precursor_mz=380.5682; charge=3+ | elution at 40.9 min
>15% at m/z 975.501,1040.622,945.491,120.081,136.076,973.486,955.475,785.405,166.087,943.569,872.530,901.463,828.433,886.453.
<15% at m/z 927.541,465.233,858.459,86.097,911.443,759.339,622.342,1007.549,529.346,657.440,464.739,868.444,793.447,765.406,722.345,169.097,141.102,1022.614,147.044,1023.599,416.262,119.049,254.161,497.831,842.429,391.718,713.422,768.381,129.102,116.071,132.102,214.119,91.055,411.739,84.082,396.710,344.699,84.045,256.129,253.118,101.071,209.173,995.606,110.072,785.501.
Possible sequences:
1. VPASQKLRQL (0.99)
Modifications: none; Formula: C50H90N16O14; Monoisotopic mass: 1138.6822 Da; Precursor mass error: +0.5 ppm; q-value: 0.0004; From protein: B-cell linker protein (BLNK, Q8WV28); Organism: Homo sapiens; Measured neutral mass: 1138.683 Da
Ion assignments: 1040.622 y(9) | 943.569 y(8) | 872.530 y(7) | 86.097 Imm-L/I | 529.346 y(4) | 657.440 y(5) | 1022.614 y(9)-H2O | 1023.599 y(9)-NH3 | 416.262 y(3) | 132.102 y(1) | 84.082 Imm-K-NH3 | 84.045 Imm-Q-NH3 | 256.129 int. PAS | 101.071 Imm-Q | 785.501 y(6)

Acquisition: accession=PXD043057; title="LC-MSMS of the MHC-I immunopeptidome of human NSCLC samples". The specimen is from Homo sapiens. Sample conditions: material: lung tumor tissue; clinical group: non-small cell lung carcinoma; extract: MHC class I immunoprecipitation (W6/32), eluted peptides. No protease step here; the peptides were measured undigested. Measured on orbitrap.